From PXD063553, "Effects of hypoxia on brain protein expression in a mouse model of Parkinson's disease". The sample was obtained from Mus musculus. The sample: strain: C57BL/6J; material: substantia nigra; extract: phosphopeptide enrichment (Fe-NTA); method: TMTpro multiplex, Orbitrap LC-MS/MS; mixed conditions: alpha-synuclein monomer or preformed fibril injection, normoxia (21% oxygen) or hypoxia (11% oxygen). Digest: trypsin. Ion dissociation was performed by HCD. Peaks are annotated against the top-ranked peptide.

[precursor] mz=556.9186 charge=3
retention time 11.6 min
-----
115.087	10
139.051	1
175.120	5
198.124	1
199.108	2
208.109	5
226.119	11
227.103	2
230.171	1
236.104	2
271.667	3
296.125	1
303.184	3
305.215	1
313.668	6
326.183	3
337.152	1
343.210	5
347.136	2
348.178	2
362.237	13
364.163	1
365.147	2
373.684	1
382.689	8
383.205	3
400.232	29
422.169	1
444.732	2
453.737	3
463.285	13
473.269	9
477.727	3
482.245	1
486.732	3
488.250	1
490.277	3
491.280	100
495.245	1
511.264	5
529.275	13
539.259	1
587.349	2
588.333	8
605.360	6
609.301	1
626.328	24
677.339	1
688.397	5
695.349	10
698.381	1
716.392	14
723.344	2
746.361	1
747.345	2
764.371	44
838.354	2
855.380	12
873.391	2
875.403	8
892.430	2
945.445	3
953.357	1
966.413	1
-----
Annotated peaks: 491.280 = b2; 400.232 = y4; 626.328 = y6; 716.392 = b4; 463.285 = a2; 362.237 = b1; 529.275 = y5; 855.380 = y8-98; 226.119 = internal-PQ; 695.349 = y7-98; 473.269 = b2-18; 588.333 = b3; 313.668 = y6^2; 175.120 = y1; 343.210 = y3; 688.397 = a4; 511.264 = y5-18; 383.205 = y4-17; 945.445 = b6-98; 326.183 = y3-17; 348.178 = y7-98^2; 227.103 = internal-EP; 199.108 = internal-EP-28; 198.124 = internal-PQ-28; 698.381 = b4-18; 305.215 = whole tag; 953.357 = y8; 609.301 = y6-17
Ranking:
* (+304.21)-GEPQC(+57.02)S(+79.97)PEGPAR - near certain, 99%
Modified residues: a TMTpro tag on the N-terminus, carbamidomethylation on C5 and phosphorylation on S6; Theoretical neutral mass: 1667.7299 Da; Mass error: +2.4 ppm; Share of listed intensity explained: 69%; Cleavages seen: 9 of 11; Protein match: Potassium/sodium hyperpolarization-activated cyclic nucleotide-gated channel 2 (Hcn2, O88703); Organism: Mus musculus; Observed mass: 1667.734 Da